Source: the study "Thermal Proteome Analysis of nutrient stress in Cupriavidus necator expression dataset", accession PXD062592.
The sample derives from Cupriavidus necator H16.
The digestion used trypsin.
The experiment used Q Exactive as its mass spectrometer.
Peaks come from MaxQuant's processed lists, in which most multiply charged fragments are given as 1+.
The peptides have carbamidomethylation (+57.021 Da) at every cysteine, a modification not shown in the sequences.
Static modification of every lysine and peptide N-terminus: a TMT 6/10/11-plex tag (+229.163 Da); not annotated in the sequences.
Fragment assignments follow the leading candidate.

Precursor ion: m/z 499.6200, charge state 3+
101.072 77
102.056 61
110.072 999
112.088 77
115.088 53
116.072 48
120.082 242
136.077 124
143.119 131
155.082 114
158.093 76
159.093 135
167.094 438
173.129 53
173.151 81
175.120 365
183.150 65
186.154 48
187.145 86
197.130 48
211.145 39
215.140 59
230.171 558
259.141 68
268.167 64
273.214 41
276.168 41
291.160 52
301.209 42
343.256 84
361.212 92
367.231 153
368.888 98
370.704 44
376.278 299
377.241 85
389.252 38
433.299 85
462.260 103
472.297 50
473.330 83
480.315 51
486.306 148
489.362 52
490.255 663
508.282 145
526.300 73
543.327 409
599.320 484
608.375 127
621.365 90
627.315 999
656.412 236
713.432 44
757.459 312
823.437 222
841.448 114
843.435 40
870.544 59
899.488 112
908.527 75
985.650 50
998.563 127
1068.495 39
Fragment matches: y1 at 175.120; y2 at 276.168; y3 at 389.252; y4 at 486.306; y5 at 543.327; y6 at 656.412; y7 at 757.459; y8 at 870.544; b1 at 361.212; b2 at 490.255; b3 at 627.315; b4^2+ at 370.704; b5 at 841.448; y1-17 at 158.093; y2-17 at 259.141; y5-17 at 526.300; b5-18 at 823.437; a2 at 462.260; a3 at 599.320; int(GP) at 155.082; int(PL-28) at 183.150; int(LT-28) at 187.145; int(LT-18) at 197.130; int(PL) at 211.145; int(LT) at 215.140; int(LGP) at 268.167; imm E at 102.056; imm H at 110.072; imm R-17 at 112.088; cleaved tag at 230.171
Assignment: MEHLTLGPLTR 0.99
Modifications: only the fixed ones; Formula: C63[13C]4H114N17[15N]O18S; Calculated monoisotopic mass: 1495.8384 Da; Bonds covered: 10 of 10; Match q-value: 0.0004; Precursor neutral mass: 1495.838 Da; Stretches of unproven order: none